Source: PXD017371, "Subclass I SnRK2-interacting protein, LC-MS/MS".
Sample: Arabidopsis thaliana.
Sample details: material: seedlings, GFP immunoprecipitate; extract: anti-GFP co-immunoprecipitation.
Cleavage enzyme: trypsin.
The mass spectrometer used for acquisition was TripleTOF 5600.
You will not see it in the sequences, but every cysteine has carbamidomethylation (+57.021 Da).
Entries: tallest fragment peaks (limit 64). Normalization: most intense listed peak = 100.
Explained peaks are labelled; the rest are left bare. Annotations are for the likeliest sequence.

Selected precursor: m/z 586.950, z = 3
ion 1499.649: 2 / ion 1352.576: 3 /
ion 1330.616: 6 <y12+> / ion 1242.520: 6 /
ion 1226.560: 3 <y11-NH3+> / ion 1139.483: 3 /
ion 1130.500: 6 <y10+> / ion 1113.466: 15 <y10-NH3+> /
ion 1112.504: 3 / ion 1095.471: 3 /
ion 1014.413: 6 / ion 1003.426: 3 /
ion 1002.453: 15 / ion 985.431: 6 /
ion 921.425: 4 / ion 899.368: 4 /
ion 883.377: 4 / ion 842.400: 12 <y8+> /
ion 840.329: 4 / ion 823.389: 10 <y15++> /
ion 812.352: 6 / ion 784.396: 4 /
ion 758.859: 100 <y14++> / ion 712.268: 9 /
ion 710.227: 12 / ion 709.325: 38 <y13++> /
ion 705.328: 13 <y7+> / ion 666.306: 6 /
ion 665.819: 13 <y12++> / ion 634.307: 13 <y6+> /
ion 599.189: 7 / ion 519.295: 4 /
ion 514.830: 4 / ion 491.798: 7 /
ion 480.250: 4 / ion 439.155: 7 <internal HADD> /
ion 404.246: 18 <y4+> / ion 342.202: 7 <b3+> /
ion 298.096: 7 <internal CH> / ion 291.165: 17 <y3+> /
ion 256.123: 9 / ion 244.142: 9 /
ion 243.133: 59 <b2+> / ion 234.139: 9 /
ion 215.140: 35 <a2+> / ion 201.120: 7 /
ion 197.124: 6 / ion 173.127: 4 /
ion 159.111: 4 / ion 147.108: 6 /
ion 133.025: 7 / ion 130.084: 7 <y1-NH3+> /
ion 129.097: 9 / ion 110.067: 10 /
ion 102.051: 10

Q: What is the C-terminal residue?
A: K = lysine.

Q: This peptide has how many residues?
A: A total of 16 residues.

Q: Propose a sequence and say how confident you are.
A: IEVSSLQCHADDIGSK
P(correct): 0.99
Close rivals: -

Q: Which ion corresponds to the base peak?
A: The peak at m/z 758.859 is assigned to y14++, which represents the last 14 residues (VSSLQCHADDIGSK), charge 2+.

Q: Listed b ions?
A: b2 and b3.

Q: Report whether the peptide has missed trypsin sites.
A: None.

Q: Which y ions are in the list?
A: y3, y4, y6, y7, y8, y10, y12, y13, y14 and y15.